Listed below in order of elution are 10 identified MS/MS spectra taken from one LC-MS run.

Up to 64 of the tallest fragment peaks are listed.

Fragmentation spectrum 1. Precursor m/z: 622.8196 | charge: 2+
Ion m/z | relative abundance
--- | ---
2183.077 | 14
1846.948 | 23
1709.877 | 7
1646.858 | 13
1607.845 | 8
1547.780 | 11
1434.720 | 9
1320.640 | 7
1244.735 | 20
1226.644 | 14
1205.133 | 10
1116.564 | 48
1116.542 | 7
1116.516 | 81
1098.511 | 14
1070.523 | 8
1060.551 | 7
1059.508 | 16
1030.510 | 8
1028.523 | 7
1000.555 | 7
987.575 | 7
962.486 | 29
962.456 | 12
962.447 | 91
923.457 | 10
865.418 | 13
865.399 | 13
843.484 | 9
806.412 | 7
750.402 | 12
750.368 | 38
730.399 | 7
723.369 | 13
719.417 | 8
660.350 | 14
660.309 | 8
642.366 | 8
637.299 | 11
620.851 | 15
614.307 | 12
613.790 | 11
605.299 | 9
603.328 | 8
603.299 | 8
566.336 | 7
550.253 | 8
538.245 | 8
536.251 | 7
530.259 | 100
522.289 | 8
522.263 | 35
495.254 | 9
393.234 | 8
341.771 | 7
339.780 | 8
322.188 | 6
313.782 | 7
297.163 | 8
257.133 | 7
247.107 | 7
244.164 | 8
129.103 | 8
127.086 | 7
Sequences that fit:
1. KGPPDLDEAFR, 99%
Precursor mass error: +4.0 ppm
Intensity explained: 32%
Measured neutral mass: 1243.625 Da
Order taken from the database: E8-A9
Assignments: 322.188 [y2] | 495.254 [b5] | 522.263 [y4] | 530.259 [y9^2] | 550.253 [y10-NH3^2] | 614.307 [p-NH3^2] | 637.299 [y5] | 723.369 [b7] | 750.368 [y6] | 865.399 [y7] | 923.457 [b9] | 962.456 [y8] | 1059.508 [y9] | 1070.523 [b10] | 1098.511 [y10-H2O] | 1116.542 [y10]

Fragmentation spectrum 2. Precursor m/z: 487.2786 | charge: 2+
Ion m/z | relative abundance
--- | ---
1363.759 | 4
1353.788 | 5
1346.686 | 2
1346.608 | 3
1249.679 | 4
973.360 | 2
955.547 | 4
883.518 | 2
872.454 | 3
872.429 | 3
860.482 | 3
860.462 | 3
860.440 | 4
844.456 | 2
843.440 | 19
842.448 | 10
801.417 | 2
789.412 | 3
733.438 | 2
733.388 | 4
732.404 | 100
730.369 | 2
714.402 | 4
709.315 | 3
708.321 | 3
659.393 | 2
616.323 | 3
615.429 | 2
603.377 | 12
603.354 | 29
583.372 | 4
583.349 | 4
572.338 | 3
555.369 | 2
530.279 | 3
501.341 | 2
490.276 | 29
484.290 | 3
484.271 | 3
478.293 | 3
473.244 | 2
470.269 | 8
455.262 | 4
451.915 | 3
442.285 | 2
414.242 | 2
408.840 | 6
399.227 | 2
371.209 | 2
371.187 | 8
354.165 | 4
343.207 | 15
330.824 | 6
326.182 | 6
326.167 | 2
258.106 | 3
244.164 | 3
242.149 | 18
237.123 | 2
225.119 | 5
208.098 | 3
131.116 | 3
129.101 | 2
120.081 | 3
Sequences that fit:
1. LQEIFPAR, 99%
Precursor mass error: +3.5 ppm
Intensity explained: 63%
Measured neutral mass: 972.543 Da
Order taken from the database: P6-R8
Assignments: 120.081 [imm. F] | 225.119 [b2-NH3] | 242.149 [b2] | 258.106 [QE internal] | 326.182 [y3-NH3] | 343.207 [y3] | 354.165 [b3-NH3] | 371.187 [b3] | 473.244 [y4-NH3] | 484.271 [b4] | 490.276 [y4] | 603.354 [y5] | 714.402 [y6-H2O] | 732.404 [y6] | 842.448 [y7-H2O] | 843.440 [y7-NH3] | 860.462 [y7]

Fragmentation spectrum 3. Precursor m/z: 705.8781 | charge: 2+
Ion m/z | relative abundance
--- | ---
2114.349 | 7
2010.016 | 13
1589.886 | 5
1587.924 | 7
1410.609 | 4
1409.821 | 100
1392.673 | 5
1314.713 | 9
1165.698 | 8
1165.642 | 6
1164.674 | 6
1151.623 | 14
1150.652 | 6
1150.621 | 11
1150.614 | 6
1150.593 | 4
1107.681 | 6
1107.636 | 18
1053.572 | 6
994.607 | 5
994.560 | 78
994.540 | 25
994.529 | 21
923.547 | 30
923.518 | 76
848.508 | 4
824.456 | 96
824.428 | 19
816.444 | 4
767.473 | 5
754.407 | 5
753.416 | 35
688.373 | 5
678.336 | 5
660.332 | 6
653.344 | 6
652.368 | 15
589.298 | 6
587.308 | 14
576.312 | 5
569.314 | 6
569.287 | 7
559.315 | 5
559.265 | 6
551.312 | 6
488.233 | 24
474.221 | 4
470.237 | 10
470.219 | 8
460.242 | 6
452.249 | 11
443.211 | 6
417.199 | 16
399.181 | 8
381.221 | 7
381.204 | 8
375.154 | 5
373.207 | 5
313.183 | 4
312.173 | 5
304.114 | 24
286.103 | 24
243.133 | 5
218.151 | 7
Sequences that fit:
1. SSELAVATTVAYAK, 99%
Precursor mass error: +1.0 ppm
Intensity explained: 54%
Measured neutral mass: 1409.742 Da
Order taken from the database: S1-E3, A13-K14
Assignments: 218.151 [y2] | 243.133 [EL internal] | 286.103 [b3-H2O] | 304.114 [b3] | 373.207 [VATT internal] | 381.221 [y3] | 399.181 [b4-H2O] | 417.199 [b4] | 452.249 [y4] | 460.242 [a5] | 470.219 [b5-H2O] | 488.233 [b5] | 551.312 [y5] | 569.287 [b6-H2O] | 587.308 [b6] | 652.368 [y6] | 653.344 [y13-H2O^2] | 753.416 [y7] | 824.456 [y8] | 923.518 [y9] | 994.560 [y10] | 1107.636 [y11]

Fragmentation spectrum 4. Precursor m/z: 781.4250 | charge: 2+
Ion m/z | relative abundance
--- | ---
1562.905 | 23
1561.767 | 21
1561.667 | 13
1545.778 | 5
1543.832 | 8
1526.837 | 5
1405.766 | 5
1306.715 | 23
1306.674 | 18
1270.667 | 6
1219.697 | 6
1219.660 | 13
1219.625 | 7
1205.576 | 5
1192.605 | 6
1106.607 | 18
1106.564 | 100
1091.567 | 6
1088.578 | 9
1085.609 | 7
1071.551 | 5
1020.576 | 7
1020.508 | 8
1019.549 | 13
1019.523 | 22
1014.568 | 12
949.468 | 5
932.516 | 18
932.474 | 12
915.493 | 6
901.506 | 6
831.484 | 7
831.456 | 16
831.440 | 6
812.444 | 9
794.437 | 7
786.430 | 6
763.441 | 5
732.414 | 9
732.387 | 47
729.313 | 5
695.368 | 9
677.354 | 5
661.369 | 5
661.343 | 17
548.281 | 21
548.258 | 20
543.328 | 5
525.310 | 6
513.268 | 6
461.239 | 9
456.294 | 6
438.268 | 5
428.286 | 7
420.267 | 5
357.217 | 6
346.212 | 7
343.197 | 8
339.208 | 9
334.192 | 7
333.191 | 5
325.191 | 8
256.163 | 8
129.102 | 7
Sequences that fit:
1. GVVSLSSTVAVTDAQK, 99%
Precursor mass error: -0.3 ppm
Intensity explained: 46%
Measured neutral mass: 1560.835 Da
Order taken from the database: G1-V2, V11-T12, A14-K16
Assignments: 129.102 [a2] | 256.163 [b3] | 325.191 [b4-H2O] | 343.197 [b4] | 346.212 [y3] | 438.268 [b5-H2O] | 461.239 [y4] | 525.310 [b6-H2O] | 661.343 [y6] | 732.387 [y7] | 812.444 [b9-H2O] | 831.456 [y8] | 901.506 [b10] | 915.493 [y9-NH3] | 932.516 [y9] | 1019.549 [y10] | 1088.578 [y11-H2O] | 1106.564 [y11] | 1219.660 [y12] | 1306.674 [y13] | 1405.766 [y14]

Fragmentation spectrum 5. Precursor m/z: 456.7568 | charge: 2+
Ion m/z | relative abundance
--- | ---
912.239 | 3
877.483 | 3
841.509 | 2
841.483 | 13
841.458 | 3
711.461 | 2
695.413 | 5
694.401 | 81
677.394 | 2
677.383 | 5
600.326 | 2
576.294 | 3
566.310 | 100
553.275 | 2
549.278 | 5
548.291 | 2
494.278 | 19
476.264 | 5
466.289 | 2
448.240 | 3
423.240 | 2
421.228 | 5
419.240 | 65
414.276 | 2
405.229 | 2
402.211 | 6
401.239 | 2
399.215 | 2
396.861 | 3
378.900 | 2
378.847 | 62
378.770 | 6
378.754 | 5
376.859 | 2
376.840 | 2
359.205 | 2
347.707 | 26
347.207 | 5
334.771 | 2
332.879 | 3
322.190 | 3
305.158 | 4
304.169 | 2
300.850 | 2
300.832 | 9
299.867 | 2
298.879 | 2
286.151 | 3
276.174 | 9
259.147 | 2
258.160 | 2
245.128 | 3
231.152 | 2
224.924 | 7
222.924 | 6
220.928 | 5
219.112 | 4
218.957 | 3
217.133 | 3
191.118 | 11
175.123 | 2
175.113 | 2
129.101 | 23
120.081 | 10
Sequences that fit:
1. AFKFPFR, 99%
Precursor mass error: -3.0 ppm
Intensity explained: 65%
Measured neutral mass: 911.499 Da
Order taken from the database: F6-R7
Assignments: 120.081 [imm. F] | 191.118 [a2] | 217.133 [FP-CO internal] | 219.112 [b2] | 245.128 [FP internal] | 276.174 [FK internal] | 305.158 [y2-NH3] | 322.190 [y2] | 347.207 [b3] | 347.707 [y5^2] | 402.211 [y3-NH3] | 419.240 [y3] | 423.240 [FKF internal] | 448.240 [p-NH3^2] | 476.264 [b4-H2O] | 494.278 [b4] | 549.278 [y4-NH3] | 566.310 [y4] | 677.383 [y5-NH3] | 694.401 [y5] | 841.483 [y6]

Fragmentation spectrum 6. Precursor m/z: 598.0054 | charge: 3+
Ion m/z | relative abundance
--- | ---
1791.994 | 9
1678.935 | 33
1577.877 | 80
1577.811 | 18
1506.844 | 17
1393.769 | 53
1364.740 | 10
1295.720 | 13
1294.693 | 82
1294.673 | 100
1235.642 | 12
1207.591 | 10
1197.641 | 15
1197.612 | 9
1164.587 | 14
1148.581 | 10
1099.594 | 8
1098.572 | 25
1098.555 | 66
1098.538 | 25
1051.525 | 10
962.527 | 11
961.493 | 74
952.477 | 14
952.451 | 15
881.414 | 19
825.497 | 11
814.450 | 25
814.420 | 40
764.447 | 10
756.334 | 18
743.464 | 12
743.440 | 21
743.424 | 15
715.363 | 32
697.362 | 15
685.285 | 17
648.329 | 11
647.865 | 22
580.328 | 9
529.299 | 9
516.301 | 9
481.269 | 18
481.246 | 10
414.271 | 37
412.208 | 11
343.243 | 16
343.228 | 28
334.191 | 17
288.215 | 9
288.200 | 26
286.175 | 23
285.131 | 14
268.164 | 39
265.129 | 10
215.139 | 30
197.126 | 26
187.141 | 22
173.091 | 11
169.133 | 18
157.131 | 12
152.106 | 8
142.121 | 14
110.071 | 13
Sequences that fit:
1. LTAIVPVHFVGEDAPVK, 99%
Precursor mass error: +0.7 ppm
Intensity explained: 56%
Measured neutral mass: 1790.994 Da
Order taken from the database: G11-E12, P15-K17
Assignments: 110.071 [imm. H] | 173.091 [TA internal] | 187.141 [a2] | 197.126 [b2-H2O] | 215.139 [b2] | 268.164 [b3-H2O] | 286.175 [b3] | 343.228 [y3] | 414.271 [y4] | 481.246 [y9^2] | 529.299 [y5] | 697.362 [y7-H2O] | 715.363 [y7] | 814.420 [y8] | 814.450 [b16-H2O^2] | 961.493 [y9] | 1098.555 [y10] | 1197.612 [y11] | 1294.673 [y12] | 1393.769 [y13] | 1506.844 [y14] | 1577.877 [y15] | 1678.935 [y16] | 1791.994 [p]

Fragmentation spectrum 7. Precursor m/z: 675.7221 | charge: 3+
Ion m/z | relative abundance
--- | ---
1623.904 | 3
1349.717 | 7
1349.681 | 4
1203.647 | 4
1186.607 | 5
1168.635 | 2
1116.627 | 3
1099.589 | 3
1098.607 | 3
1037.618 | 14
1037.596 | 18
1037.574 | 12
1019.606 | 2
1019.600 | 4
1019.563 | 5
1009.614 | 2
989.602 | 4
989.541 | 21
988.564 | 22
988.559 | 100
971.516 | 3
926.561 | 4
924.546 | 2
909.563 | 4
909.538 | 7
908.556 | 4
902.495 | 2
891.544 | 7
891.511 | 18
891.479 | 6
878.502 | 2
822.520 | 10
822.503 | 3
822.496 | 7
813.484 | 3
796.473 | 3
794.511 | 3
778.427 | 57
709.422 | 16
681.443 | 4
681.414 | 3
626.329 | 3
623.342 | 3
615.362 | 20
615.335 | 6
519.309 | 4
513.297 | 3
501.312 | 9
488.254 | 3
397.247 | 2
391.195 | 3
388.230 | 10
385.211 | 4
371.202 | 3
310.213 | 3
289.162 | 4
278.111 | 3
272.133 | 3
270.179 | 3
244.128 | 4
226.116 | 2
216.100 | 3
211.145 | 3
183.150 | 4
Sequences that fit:
1. LGVDKPVISQPLYNIVNR, 99%
Precursor mass error: +1.3 ppm
Intensity explained: 68%
Measured neutral mass: 2024.144 Da
Order taken from the database: L1-V3, P6-V7, N17-R18
Assignments: 183.150 [PL-CO internal] | 211.145 [PL internal] | 216.100 [SQ internal] | 226.116 [QP internal] | 244.128 [DK internal] | 270.179 [b3] | 272.133 [y2-NH3] | 289.162 [y2] | 310.213 [PVI internal] | 371.202 [y3-NH3] | 385.211 [b4] | 388.230 [y3] | 391.195 [LYN internal] | 397.247 [PVIS internal] | 488.254 [PLYN internal] | 501.312 [y4] | 513.297 [b5] | 519.309 [b10^2] | 615.362 [y5] | 709.422 [b7] | 778.427 [y6] | 794.511 [a8] | 822.503 [b8] | 878.502 [y15^2] | 891.511 [y7] | 891.544 [b9-H2O] | 909.538 [b9] | 971.516 [y8-NH3] | 988.559 [y8] | 1019.600 [b10-H2O] | 1037.596 [b10] | 1099.589 [y9-NH3] | 1116.627 [y9] | 1186.607 [y10-NH3] | 1203.647 [y10] | 1623.904 [y14-NH3]

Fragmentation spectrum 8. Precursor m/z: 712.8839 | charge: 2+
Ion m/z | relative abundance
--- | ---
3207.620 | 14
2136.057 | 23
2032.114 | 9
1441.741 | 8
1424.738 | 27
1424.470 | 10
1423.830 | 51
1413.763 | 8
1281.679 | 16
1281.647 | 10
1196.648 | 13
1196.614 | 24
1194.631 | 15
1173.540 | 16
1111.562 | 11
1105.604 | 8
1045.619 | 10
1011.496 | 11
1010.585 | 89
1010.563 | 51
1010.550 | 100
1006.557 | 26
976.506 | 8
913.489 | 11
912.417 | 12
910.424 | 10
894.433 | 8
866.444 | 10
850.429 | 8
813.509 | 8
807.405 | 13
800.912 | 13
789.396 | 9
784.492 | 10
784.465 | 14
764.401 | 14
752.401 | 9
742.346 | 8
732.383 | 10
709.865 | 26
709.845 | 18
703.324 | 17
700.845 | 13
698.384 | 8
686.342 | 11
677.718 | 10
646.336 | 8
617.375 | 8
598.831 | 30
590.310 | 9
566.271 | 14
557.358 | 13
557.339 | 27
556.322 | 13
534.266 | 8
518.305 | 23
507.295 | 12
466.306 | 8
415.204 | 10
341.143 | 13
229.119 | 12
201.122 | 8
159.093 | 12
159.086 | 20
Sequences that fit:
1. EVWPENLPLTAR, 90%
Precursor mass error: +5.1 ppm
Intensity explained: 17%
Measured neutral mass: 1423.753 Da
Order taken from the database: E1-V2, P4-E5, N6-L7, P8-R12
Assignments: 159.093 [imm. W] | 201.122 [a2] | 229.119 [b2] | 415.204 [b3] | 557.339 [y5] | 590.310 [y10-NH3^2] | 598.831 [y10^2] | 784.465 [y7] | 1010.563 [y9] | 1196.648 [y10]

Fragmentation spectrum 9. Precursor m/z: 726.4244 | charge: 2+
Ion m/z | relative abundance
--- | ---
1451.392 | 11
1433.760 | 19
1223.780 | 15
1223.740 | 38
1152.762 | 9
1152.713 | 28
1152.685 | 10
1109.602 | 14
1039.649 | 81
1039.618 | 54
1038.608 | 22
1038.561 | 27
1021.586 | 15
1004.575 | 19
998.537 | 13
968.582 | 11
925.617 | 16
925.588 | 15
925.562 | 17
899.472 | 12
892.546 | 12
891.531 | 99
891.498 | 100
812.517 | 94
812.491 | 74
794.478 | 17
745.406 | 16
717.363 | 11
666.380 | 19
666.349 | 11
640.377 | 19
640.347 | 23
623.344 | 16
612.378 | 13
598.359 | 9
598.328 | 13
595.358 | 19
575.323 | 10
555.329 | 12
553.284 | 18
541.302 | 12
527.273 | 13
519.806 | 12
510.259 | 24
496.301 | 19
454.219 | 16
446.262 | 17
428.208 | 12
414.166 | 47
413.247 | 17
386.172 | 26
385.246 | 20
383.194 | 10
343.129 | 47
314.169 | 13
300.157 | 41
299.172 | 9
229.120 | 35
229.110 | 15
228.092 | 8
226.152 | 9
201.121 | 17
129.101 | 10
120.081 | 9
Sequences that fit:
1. VEAINLPWVLVAK, 90%
Precursor mass error: -14.1 ppm
Intensity explained: 33%
Measured neutral mass: 1450.834 Da
Order taken from the database: V1-E2, P7-K13
Assignments: 129.101 [y1-H2O] | 201.121 [a2] | 229.120 [b2] | 299.172 [AIN internal] | 300.157 [b3] | 314.169 [EAI internal] | 385.246 [a4] | 413.247 [b4] | 510.259 [b5-NH3] | 527.273 [b5] | 595.358 [PWVLV internal] | 612.378 [y11^2] | 623.344 [b6-NH3] | 640.377 [b6] | 812.491 [y7] | 925.588 [y8] | 1004.575 [b9-H2O] | 1039.618 [y9] | 1152.713 [y10] | 1223.740 [y11]

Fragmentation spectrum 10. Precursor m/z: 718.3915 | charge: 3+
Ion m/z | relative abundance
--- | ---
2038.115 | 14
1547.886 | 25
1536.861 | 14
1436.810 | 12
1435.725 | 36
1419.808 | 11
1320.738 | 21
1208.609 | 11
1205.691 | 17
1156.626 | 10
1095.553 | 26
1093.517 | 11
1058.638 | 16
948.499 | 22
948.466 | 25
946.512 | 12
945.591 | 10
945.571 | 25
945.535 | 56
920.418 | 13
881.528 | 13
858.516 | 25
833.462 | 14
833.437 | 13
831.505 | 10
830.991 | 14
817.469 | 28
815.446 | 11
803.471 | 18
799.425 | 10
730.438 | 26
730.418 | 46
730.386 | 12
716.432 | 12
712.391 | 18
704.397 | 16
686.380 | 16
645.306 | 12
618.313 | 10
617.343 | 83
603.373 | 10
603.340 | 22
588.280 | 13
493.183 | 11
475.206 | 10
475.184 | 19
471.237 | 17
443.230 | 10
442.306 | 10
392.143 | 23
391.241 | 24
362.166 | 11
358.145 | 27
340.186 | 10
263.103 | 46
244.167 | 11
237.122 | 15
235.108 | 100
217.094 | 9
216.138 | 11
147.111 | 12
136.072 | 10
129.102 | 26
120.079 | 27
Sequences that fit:
1. DFETLKVDFLSKLPEMLK, 99%
Precursor mass error: +1.7 ppm
Intensity explained: 63%
From protein: Glutathione S-transferase class-mu 26 kDa isozyme (P08515)
Organism: Schistosoma japonicum
Measured neutral mass: 2152.153 Da
Order taken from the database: P14-E15, M16-L17
Assignments: 120.079 [imm. F] | 129.102 [y1-H2O] | 147.111 [y1] | 235.108 [a2] | 263.103 [b2] | 340.186 [LPE internal] | 358.145 [PEM internal] | 391.241 [y3] | 392.143 [b3] | 442.306 [TLKV internal] | 475.184 [b4-H2O] | 493.183 [b4] | 603.340 [y10^2] | 617.343 [y5] | 712.391 [b12^2] | 730.418 [y6] | 830.991 [y14^2] | 833.437 [b7] | 858.516 [y7] | 881.528 [y15^2] | 945.535 [y8] | 948.466 [b8] | 1058.638 [y9] | 1095.553 [b9] | 1205.691 [y10] | 1208.609 [b10] | 1320.738 [y11] | 1419.808 [y12] | 1536.861 [b13] | 1547.886 [y13] | 2038.115 [y17]

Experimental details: Proteins were digested with trypsin. The instrument was Q Exactive HF.